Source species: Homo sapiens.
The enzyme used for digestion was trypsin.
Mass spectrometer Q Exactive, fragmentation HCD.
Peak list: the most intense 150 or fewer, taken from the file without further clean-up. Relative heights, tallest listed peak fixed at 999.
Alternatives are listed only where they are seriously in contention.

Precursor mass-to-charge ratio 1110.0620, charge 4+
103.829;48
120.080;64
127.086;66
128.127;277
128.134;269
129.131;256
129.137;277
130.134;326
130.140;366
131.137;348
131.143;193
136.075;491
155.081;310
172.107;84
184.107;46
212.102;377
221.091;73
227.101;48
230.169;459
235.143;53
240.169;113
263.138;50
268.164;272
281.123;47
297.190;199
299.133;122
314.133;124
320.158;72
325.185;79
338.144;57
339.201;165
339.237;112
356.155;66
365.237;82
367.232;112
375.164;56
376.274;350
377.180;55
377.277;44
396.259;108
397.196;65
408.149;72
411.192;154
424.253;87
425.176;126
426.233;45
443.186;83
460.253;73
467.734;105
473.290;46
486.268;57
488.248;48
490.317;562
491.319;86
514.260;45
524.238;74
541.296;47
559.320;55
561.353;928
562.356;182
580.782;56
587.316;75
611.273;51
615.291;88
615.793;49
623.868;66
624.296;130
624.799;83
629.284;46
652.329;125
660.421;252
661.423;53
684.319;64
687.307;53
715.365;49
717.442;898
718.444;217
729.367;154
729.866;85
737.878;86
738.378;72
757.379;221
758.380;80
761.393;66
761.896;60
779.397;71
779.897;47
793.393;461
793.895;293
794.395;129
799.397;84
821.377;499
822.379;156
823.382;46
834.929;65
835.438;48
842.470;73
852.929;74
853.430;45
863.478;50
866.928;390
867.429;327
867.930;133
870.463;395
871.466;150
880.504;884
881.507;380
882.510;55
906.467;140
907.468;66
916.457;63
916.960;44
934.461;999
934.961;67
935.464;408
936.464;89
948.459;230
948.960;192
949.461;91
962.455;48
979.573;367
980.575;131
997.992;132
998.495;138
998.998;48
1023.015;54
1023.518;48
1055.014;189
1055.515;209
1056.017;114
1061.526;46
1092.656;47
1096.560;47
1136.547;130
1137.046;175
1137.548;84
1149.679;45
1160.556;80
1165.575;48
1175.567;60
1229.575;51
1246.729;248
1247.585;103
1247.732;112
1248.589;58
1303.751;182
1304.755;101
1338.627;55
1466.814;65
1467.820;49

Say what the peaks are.
376.274  y1 +K[+229.1629]
490.317  y2 +N
561.353  y3 +A
660.421  y4 +V
717.442  y5 +G
880.504  y6 +Y
979.573  y7 +V
1092.656  y8 +L
1149.679  y9 +G
1246.729  y10 +P
623.868  y10^2
1303.751  y11 +G
1466.814  y12 +Y
684.319  b4
821.377  b5 +H
411.192  b5^2
934.461  b6 +I
467.734  b6^2
1160.556  b8 +PE
580.782  b8^2
1247.585  b9 +S
624.296  b9^2
729.367  b11^2 +PL
793.393  b12^2 +Q
866.928  b13^2 +F
948.459  b14^2 +Y
997.992  b15^2 +V
1055.014  b16^2 +N
1136.547  b17^2 +Y
473.290  y2-NH3
863.478  y6-NH3
757.379  b5-CH4SO
870.463  b6-CH4SO
916.457  b6-H2O
1096.560  b8-CH4SO
1229.575  b9-H2O
615.291  b9-H2O^2
365.237  a1
906.467  a6
127.086  internal-GP-CO
155.081  internal-GP
184.107  internal-PN-CO
212.102  internal-PN
221.091  internal-YG
227.101  internal-PE
235.143  internal-YV-CO
263.138  internal-YV
268.164  internal-PGL
281.123  internal-PNS-H2O
299.133  internal-PNS
314.133  internal-PES
320.158  internal-VYG
325.185  internal-GPGL
339.201  internal-PLQ
356.155  internal-PNSG
367.232  internal-PGLV
375.164  internal-NYP
377.180  internal-YVN
426.233  internal-SPLQ
443.186  internal-PNSGS
486.268  internal-PLQF
587.316  internal-PGLVYG
652.329  internal-PESPLQ
120.080  F immonium
136.075  Y immonium
230.169  cleaved tag
128.127  reporter
128.134  reporter
129.131  reporter
129.137  reporter
130.134  reporter
130.140  reporter
131.137  reporter
131.143  reporter
377.277  y1 iso1
491.319  y2 iso1
562.356  y3 iso1
615.793  b9-H2O^2 iso1
624.799  b9^2 iso1
661.423  y4 iso1
718.444  y5 iso1
729.866  b11^2 iso1
758.380  b5-CH4SO iso1
793.895  b12^2 iso1
794.395  b12^2 iso2
822.379  b5 iso1
823.382  b5 iso2
867.429  b13^2 iso1
867.930  b13^2 iso2
871.466  b6-CH4SO iso1
881.507  y6 iso1
882.510  y6 iso2
907.468  a6 iso1
935.464  b6 iso1
936.464  b6 iso2
948.960  b14^2 iso1
949.461  b14^2 iso2
980.575  y7 iso1
998.495  b15^2 iso1
998.998  b15^2 iso2
1055.515  b16^2 iso1
1056.017  b16^2 iso2
1137.046  b17^2 iso1
1137.548  b17^2 iso2
1247.732  y10 iso1
1248.589  b9 iso1
1304.755  y11 iso1
1467.820  y12 iso1

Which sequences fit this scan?
[+229.1629]-YM[+15.9949]GSHIPESPLQFYVNYPNSGSVSAYGPGLVYGVANK[+229.1629] - 0.99

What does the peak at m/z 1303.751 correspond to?
Ion y11 is the peak at m/z 1303.751: the last 11 residues (GPGLVYGVANK), charge 1+.

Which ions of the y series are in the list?
y1, y2, y3, y4, y5, y6, y7, y8, y9, y10, y11 and y12.